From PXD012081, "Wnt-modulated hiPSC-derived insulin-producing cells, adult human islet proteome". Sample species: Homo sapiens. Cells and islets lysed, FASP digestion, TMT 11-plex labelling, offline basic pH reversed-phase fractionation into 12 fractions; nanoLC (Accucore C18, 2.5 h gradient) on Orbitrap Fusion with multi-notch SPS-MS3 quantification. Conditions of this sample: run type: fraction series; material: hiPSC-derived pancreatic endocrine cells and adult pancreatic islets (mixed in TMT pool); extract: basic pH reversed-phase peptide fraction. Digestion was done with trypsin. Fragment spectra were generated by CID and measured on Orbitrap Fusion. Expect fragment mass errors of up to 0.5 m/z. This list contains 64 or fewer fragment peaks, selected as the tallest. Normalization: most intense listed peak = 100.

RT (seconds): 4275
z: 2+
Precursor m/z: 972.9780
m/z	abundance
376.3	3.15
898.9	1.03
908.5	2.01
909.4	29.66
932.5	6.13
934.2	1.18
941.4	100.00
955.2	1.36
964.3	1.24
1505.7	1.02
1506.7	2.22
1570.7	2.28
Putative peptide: [TMT6plex]-QM[Oxidation]SC[Carbamidomethyl]LM[Oxidation]EALEDK[TMT6plex] (60%)
What each peak is: 376.3 -> y1 | 1570.7 -> y11-NH3